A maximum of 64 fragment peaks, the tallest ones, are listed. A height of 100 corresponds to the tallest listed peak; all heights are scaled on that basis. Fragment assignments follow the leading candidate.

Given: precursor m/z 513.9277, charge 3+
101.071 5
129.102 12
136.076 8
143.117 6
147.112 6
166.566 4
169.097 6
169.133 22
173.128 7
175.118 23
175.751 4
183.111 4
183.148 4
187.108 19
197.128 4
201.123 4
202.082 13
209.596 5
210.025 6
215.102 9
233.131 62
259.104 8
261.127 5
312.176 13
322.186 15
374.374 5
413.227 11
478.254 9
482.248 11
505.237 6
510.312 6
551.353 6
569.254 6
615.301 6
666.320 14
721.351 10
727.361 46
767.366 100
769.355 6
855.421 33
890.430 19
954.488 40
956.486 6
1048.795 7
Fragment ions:
101.071: Q immonium
175.118: y1
187.108: a2
215.102: b2
259.104: internal NSG
312.176: y2
510.312: y4
569.254: b6-NH3
727.361: y6
855.421: y7
954.488: y8
What it could be:
  VDNSGIVQGC(+57.02)VVHR - confident
Calculated monoisotopic mass: 1538.7624 Da | Mass error: -0.7 ppm | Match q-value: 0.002 | Residues whose order the peaks leave open: V1-D2, N3-I6, G9-C10

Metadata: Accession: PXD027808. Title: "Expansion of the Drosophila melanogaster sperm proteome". Organism of origin: Drosophila melanogaster. The proteins underwent trypsin digestion. Spectra from Q Exactive.